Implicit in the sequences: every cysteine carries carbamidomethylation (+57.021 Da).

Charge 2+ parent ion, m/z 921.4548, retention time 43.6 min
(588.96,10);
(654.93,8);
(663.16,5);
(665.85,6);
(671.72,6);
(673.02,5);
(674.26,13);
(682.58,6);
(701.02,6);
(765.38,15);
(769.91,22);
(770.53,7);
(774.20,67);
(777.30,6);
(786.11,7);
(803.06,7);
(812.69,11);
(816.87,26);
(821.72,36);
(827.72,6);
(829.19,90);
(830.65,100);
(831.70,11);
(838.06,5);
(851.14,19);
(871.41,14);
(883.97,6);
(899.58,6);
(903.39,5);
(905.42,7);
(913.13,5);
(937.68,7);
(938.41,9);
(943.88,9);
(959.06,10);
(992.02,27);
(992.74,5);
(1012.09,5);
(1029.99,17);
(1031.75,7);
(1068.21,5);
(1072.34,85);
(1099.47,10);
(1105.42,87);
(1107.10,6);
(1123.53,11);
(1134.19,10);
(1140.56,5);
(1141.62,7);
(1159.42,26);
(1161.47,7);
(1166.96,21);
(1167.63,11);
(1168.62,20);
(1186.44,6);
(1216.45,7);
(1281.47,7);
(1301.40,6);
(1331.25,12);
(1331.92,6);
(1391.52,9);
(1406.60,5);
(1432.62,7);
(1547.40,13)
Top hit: LAAGEVDRFLSGDTDIY (secure, 99%)
PTMs: none
Elemental formula: C81H124N20O29
Monoisotopic mass: 1840.8843 Da
Share of listed intensity explained: 49%
Bond coverage: 11 of 16
Protein's organism: Trichococcus patagoniensis
Neutral mass: 1840.895 Da
Order taken from the database: L1-A2, A3-V6, T14-D15
Ions assigned: 769.91: y7 | 774.20: b15 2+ | 821.72: b16-H2O 2+ | 829.19: y15 2+ | 830.65: b16 2+ | 959.06: b9 | 1012.09: y9-H2O | 1029.99: y9 | 1072.34: b10 | 1159.42: b11 | 1186.44: y10 | 1216.45: b12 | 1301.40: y11 | 1331.25: b13 | 1547.40: b15

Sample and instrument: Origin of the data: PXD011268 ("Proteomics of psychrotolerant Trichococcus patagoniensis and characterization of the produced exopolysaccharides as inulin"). The sample comes from Trichococcus patagoniensis. The sample: strain: DSM 18806T; material: cells; treatment: growth at 30 °C; extract: French press lysate, in-gel tryptic digest; fraction: gel slice a. The sample was digested using trypsin. Fragment spectra were generated by CID and measured on LTQ Orbitrap. MS2 resolution: low (0.5 m/z tolerance).